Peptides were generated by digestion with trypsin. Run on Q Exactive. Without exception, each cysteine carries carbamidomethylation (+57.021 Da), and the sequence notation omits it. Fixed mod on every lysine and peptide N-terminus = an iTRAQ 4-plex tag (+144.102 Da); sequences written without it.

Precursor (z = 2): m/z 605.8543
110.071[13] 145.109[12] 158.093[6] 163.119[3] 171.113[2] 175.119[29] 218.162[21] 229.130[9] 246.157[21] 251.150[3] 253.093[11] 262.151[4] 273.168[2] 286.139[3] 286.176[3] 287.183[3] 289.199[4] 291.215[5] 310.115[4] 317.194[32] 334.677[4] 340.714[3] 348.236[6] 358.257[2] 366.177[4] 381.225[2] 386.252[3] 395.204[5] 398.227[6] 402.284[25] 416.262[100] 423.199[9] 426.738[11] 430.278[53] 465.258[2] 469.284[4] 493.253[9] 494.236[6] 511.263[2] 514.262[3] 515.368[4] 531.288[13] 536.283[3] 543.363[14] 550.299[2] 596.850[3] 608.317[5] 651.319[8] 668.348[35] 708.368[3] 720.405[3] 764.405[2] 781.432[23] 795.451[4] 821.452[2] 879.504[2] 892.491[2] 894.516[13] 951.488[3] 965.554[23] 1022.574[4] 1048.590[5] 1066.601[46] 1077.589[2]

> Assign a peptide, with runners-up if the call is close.
TALIHDGLAR [secure, 99%]

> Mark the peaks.
y4 = 416.26, b3 = 430.28, y6 = 668.35, b2 = 317.19, y1 = 175.12, a3 = 402.28, y7 = 781.43, b8 = 965.55, b1 = 246.16, a1 = 218.16, b4 = 543.36, y8 = 894.52, y5 = 531.29, Imm-H = 110.07, cleaved tag = 145.11, b7(2+) = 426.74, internal HD = 253.09, y2-NH3 = 229.13, internal IHDG = 423.20, y6-NH3 = 651.32, b6(2+) = 398.23, y1-NH3 = 158.09, a2 = 289.20, a4 = 515.37, internal HDG = 310.12, b6 = 795.45, internal IHD = 366.18, y6(2+) = 334.68, y5-NH3 = 514.26, internal IH = 251.15, internal DGL = 286.14, b5(2+) = 340.71, parent-H2O(2+) = 596.85, internal GL = 171.11, y7-NH3 = 764.41

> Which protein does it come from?
Small ribosomal subunit protein eS12 (Rps12, P63323), residues 24 to 33.